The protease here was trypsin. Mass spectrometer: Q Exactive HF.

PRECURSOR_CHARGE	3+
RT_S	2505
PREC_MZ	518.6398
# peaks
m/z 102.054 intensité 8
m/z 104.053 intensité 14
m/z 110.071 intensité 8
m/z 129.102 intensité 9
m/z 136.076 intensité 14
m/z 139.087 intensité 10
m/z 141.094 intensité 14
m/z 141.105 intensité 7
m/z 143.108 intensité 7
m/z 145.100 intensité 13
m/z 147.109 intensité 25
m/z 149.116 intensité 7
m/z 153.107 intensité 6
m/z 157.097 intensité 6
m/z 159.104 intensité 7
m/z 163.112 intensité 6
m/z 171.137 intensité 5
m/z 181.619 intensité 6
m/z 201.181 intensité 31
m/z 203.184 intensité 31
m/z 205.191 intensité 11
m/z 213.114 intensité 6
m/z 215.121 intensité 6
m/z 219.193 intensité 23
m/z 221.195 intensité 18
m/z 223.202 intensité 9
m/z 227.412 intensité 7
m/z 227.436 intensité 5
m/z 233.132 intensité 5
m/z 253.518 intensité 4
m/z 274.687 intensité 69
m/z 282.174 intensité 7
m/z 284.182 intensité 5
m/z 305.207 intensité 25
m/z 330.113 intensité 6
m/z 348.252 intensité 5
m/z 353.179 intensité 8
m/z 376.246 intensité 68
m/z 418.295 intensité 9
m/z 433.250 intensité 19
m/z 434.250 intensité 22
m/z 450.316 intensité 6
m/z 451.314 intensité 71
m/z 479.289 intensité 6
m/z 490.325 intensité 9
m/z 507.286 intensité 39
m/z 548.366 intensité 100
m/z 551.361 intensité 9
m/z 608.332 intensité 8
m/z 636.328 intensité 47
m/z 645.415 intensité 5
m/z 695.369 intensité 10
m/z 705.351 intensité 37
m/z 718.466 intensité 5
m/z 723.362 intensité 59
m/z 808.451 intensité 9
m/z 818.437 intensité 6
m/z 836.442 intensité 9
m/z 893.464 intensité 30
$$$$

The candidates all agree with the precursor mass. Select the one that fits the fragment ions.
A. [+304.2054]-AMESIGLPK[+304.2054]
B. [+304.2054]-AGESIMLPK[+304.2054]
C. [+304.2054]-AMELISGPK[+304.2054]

The peptide is [+304.2054]-AMESIGLPK[+304.2054] (A). In terms of matched b and y ions, the counts are 10 for A, 5 for B and 6 for C.

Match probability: 0.99
Peaks accounted for:
- y1, 451.314
- y2, 548.366
- y2^2, 274.687
- y4, 718.466
- b1, 376.246
- b2, 507.286
- b3, 636.328
- b4, 723.362
- b5, 836.442
- b6, 893.464
- b4-18, 705.351
- b5-18, 818.437
- a1, 348.252
- a2, 479.289
- a3, 608.332
- a5, 808.451
- E immonium, 102.054
- M immonium, 104.053
- tag ion, 305.207